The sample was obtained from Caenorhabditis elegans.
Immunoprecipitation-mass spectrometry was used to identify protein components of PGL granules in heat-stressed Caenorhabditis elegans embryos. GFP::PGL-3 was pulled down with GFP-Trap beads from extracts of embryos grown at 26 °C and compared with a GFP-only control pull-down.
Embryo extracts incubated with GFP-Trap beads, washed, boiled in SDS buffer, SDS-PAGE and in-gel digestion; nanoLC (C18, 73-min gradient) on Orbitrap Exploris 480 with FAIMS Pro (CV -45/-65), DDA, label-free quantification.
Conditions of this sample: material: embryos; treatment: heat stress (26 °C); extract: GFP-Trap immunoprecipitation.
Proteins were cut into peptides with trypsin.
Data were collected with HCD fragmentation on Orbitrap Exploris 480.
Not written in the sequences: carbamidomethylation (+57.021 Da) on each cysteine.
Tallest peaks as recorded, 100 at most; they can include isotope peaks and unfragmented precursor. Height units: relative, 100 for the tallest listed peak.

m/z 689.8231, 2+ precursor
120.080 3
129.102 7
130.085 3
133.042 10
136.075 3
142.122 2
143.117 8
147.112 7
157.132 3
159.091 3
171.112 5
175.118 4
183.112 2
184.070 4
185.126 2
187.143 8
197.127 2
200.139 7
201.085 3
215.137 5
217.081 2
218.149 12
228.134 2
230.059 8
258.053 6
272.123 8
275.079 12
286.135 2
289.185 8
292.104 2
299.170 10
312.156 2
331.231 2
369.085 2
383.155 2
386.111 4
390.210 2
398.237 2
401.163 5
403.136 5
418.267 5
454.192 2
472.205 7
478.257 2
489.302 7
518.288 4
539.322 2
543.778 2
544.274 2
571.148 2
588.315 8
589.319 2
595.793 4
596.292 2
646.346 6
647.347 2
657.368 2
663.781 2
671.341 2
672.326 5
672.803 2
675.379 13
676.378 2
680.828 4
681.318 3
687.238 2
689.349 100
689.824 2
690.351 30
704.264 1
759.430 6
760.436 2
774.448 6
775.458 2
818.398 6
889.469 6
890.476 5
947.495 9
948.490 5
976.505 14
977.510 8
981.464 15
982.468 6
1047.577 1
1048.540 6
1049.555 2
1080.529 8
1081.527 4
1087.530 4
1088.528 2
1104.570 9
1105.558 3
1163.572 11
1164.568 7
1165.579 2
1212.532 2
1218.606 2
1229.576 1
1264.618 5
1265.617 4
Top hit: CNQSDVWASLAK
Reliability: confident
Error: -2.2 ppm; Intensity explained: 30%; Cleavages seen: 11 of 11; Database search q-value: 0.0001; Protein match: Probable clathrin heavy chain 1 (chc-1, P34574); Precursor neutral mass: 1377.632 Da; Residues the ladder does not order: none
Peak assignments: 129.102 y1-H2O+, 130.085 y1-NH3+, 133.042 a1+, 147.112 y1+, 159.091 imm(W), 200.139 y2-H2O+, 218.149 y2+, 258.053 b2-NH3+, 275.079 b2+, 331.231 y3+, 386.111 b3-NH3+, 403.136 b3+, 418.267 y4+, 489.302 y5+, 543.778 y10-H2O++, 657.368 y6-H2O+, 675.379 y6+, 676.378 y6+ isotope, 687.238 b6-NH3+, 689.824 precursor++, 704.264 b6+, 774.448 y7+, 775.458 y7+ isotope, 889.469 y8+, 890.476 y8+ isotope, 976.505 y9+, 977.510 y9+ isotope, 1087.530 y10-NH3+, 1088.528 y10-NH3+ isotope, 1104.570 y10+, 1218.606 y11+